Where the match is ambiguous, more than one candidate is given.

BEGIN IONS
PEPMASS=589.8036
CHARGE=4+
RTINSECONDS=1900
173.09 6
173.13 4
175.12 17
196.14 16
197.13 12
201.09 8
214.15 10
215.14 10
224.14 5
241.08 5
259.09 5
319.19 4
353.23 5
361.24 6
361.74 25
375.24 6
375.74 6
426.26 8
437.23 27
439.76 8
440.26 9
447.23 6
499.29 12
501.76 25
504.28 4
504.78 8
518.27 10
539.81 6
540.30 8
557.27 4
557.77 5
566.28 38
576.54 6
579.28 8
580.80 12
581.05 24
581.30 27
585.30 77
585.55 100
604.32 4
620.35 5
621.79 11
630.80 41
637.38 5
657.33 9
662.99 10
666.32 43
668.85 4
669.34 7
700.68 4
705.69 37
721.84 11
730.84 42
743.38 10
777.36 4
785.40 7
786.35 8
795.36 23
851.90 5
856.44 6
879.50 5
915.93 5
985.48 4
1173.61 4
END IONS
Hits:
#1 QLKRQLEEAEEEAQRANASR | secure
Modified residues: none | Calculated monoisotopic mass: 2355.1891 Da | Backbone bonds with an ion: 15 of 19 | Taxon: Homo sapiens | Stretches of unproven order: A13-R15, N17-S19
Ions assigned: [(585.55, "parent-NH3(4+)"), (585.30, "parent-H2O(4+)"), (666.32, "y12(2+)"), (730.84, "y13(2+)"), (630.80, "y11(2+)"), (566.28, "y10(2+)"), (705.69, "y18(3+)"), (437.23, "y8(2+)"), (501.76, "y9(2+)"), (795.36, "y14(2+)"), (175.12, "y1"), (721.84, "y13-H2O(2+)"), (621.79, "y11-H2O(2+)"), (662.99, "y17(3+)"), (743.38, "y19(3+)"), (214.15, "a2"), (518.27, "y5"), (440.26, "b7-H2O(2+) 13C"), (657.33, "y6-NH3"), (439.76, "b7-H2O(2+)"), (786.35, "y14-H2O(2+)"), (201.09, "internal EA"), (669.34, "b11-NH3(2+)"), (785.40, "y7-NH3"), (539.81, "b9-H2O(2+)"), (173.09, "internal EA-CO"), (375.74, "b6-NH3(2+)"), (375.24, "b6-H2O(2+)"), (447.23, "y4"), (856.44, "y8-NH3"), (241.08, "internal EE-H2O"), (851.90, "y15(2+)"), (259.09, "internal EE"), (224.14, "b2-H2O"), (557.77, "y10-H2O(2+) 13C"), (637.38, "b5-NH3"), (879.50, "b7-NH3"), (915.93, "y16(2+)"), (604.32, "b10-H2O(2+)"), (985.48, "y9-NH3"), (504.28, "b8-H2O(2+)"), (668.85, "b11-H2O(2+)"), (557.27, "y10-H2O(2+)"), (319.19, "b5-NH3(2+)")]

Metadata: The biological source of the sample is Homo sapiens. The sample: clinical group: rheumatoid arthritis; material: CD14+ monocytes; method: LC-MS/MS Q Exactive. Digestion enzyme: trypsin. Fragmentation was done with HCD.